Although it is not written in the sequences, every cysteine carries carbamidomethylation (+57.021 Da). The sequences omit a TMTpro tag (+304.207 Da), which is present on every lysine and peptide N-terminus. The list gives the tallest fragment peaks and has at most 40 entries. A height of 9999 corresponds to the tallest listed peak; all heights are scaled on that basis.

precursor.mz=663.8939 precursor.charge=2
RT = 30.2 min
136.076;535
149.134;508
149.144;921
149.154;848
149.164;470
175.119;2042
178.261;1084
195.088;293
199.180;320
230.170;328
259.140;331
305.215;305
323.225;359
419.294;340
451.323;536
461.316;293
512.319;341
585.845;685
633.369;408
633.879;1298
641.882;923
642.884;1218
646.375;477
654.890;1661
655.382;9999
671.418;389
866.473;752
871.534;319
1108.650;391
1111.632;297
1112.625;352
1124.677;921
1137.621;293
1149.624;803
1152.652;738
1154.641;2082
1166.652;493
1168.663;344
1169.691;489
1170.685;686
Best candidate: RLNISYTR
Certainty: 90%
Formula: C52[13C]7H100N16[15N]2O16
Monoisotopic mass: 1325.7740 Da
Error: -0.6 ppm
Share of listed intensity explained: 51%
Bond coverage: 2 of 7
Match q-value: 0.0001
Source protein: Methylcrotonoyl-CoA carboxylase subunit alpha, mitochondrial (Mccc1, Q99MR8)
Residues: 540-547
Organism: Mus musculus
Residues the ladder does not order: L2-T7
Assigned peaks: {"136.076": "imm Y", "175.119": "y1", "259.140": "y2-NH3", "305.215": "tag ion", "461.316": "b1", "654.890": "precursor-H2O(2+)", "655.382": "precursor-NH3(2+)", "671.418": "b3-NH3", "866.473": "y7", "871.534": "b5-NH3", "1124.677": "a7", "1152.652": "b7"}

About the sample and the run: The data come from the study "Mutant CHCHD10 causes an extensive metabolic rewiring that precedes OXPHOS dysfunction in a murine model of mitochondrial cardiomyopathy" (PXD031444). The sample is from Mus musculus. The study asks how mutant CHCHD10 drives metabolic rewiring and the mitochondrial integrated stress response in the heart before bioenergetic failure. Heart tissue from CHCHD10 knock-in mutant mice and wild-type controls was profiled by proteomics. Sample details: material: heart. Protease for the digest: trypsin. The instrument was Orbitrap Fusion Lumos, and the fragmentation method was HCD.